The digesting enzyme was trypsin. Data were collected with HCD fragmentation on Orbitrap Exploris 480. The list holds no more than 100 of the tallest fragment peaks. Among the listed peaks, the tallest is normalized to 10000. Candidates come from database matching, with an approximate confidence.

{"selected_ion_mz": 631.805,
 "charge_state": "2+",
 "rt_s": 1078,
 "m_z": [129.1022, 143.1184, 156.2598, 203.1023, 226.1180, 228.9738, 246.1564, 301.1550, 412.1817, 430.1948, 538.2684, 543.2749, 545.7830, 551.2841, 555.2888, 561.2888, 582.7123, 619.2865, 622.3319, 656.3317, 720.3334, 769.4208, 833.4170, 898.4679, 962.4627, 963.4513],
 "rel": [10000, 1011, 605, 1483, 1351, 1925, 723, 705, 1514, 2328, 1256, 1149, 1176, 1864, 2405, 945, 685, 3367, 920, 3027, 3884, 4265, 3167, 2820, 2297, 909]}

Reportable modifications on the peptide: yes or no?
Yes. The peptide carries the following: oxidation on M8.

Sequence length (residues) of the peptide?
11 residues in total.

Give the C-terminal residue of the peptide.
Arginine (R).

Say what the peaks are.
246.1564 → y2
301.1550 → b3
412.1817 → b4-H2O
430.1948 → b4
543.2749 → b5
545.7830 → y9++
555.2888 → y5-CH4SO
619.2865 → y5
720.3334 → y6
769.4208 → y7-CH4SO
833.4170 → y7
898.4679 → y8-CH4SO
962.4627 → y8

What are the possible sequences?
GDKEITPM[Oxidation]EAR
Confidence: 0.99

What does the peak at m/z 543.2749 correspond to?
Identity of m/z 543.2749: b5 - the first 5 residues (GDKEI), charge 1+.

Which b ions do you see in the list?
b3, b4 and b5.

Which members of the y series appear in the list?
y2, y5, y6, y7, y8 and y9.